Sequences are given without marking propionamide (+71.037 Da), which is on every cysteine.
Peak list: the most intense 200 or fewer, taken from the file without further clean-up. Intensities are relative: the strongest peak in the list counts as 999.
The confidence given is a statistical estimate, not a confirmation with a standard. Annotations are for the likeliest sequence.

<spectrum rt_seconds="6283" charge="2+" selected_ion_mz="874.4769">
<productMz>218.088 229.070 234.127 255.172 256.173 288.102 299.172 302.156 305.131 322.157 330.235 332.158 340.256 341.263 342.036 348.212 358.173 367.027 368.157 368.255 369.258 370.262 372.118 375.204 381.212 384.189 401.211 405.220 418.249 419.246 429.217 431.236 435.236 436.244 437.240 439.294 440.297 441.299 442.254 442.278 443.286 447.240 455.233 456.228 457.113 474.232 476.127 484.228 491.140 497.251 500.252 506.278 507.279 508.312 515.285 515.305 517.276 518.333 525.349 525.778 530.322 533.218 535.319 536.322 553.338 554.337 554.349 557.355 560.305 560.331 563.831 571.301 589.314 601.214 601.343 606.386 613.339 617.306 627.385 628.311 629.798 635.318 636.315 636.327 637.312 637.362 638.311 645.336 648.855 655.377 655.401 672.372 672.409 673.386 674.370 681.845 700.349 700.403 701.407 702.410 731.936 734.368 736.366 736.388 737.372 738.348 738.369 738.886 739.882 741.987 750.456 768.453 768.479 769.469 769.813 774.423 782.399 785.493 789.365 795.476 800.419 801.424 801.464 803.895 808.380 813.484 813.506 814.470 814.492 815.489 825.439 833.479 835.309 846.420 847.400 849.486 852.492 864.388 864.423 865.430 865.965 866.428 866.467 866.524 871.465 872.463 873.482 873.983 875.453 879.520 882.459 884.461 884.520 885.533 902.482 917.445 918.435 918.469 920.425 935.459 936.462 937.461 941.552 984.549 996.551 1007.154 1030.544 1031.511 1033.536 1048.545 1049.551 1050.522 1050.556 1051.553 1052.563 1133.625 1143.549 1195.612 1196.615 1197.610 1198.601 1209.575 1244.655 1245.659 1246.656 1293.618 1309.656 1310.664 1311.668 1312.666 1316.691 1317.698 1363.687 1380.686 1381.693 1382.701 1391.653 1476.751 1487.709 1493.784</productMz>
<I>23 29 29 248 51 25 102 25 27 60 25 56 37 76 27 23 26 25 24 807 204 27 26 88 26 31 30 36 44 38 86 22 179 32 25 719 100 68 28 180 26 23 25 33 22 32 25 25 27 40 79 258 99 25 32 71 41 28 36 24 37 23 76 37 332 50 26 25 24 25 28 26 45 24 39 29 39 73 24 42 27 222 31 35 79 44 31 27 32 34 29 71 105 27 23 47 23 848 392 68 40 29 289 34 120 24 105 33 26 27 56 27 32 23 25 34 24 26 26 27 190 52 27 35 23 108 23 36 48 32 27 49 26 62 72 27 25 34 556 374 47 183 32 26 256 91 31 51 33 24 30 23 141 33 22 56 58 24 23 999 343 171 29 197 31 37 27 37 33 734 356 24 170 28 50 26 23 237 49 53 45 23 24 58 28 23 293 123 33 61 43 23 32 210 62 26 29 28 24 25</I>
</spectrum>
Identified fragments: 255.172 is b2+ | 256.173 is b2+ iso1 | 299.172 is int(LAN) | 305.131 is y2-NH3+ | 322.157 is y2+ | 340.256 is a3+ | 368.255 is b3+ | 369.258 is b3+ iso1 | 370.262 is b3+ iso2 | 375.204 is int(NFL) | 435.236 is y3+ | 436.244 is y3+ iso1 | 439.294 is b4+ | 440.297 is b4+ iso1 | 442.278 is y4-CH4SO+ | 443.286 is y4-CH4SO+ iso1 | 506.278 is y4+ | 507.279 is y4+ iso1 | 535.319 is b5-H2O+ | 536.322 is b5-H2O+ iso1 | 553.338 is b5+ | 554.337 is b5+ iso1 | 589.314 is y10-H2O++ | 617.306 is y5-H2O+ | 635.318 is y5+ | 636.315 is y5+ iso1 | 672.409 is a6+ | 681.845 is y12-H2O++ | 700.403 is b6+ | 701.407 is b6+ iso1 | 702.410 is b6+ iso2 | 736.366 is y6+ | 737.372 is y6+ iso1 | 738.369 is y6+ iso2 | 738.886 is y13-NH3++ | 785.493 is a7+ | 795.476 is b7-H2O+ | 813.484 is b7+ | 814.492 is b7+ iso1 | 815.489 is b7+ iso2 | 846.420 is y7-H2O+ | 847.400 is y7-NH3+ | 864.423 is y7+ | 865.430 is y7+ iso1 | 865.965 is p-NH3++ | 866.428 is y7+ iso2 | 866.467 is p-NH3++ iso1 | 866.524 is b8-H2O+ | 871.465 is y8-CH4SO+ | 872.463 is y8-CH4SO+ iso1 | 884.520 is b8+ | 917.445 is y8-H2O+ | 918.435 is y8-NH3+ | 935.459 is y8+ | 936.462 is y8+ iso1 | 937.461 is y8+ iso2 | 984.549 is y9-CH4SO+ | 1030.544 is y9-H2O+ | 1031.511 is y9-NH3+ | 1048.545 is y9+ | 1049.551 is y9+ iso1 | 1050.556 is y9+ iso2 | 1051.553 is y9+ iso3 | 1195.612 is y10+ | 1196.615 is y10+ iso1 | 1197.610 is y10+ iso2 | 1245.659 is y11-CH4SO+ | 1246.656 is y11-CH4SO+ iso1 | 1309.656 is y11+ | 1310.664 is y11+ iso1 | 1311.668 is y11+ iso2 | 1316.691 is y12-CH4SO+ | 1317.698 is y12-CH4SO+ iso1 | 1363.687 is y12-NH3+ | 1380.686 is y12+ | 1381.693 is y12+ iso1 | 1382.701 is y12+ iso2 | 1476.751 is y13-NH3+ | 1493.784 is y13+
Potential peptides: {"[Formyl]-ILLANFLAQTEALM[Oxidation]R": 0.90}
Mods: formylation on the N-terminus and oxidation on M14
Formula: C78H130N20O23S
Calculated mass: 1746.9338 Da
Precursor error: +3.1 ppm
Bond coverage: 12 of 14
Protein match: Glucose-6-phosphate isomerase (GPI, P06744)
Residues: 424-438

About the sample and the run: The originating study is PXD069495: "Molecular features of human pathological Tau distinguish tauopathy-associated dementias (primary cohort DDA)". Organism(s): Homo sapiens. Conditions of this sample: material: cerebral cortex; clinical group: chronic traumatic encephalopathy; extract: sarkosyl-insoluble fraction. The peptides result from digestion with trypsin. Spectra were acquired on timsTOF Pro.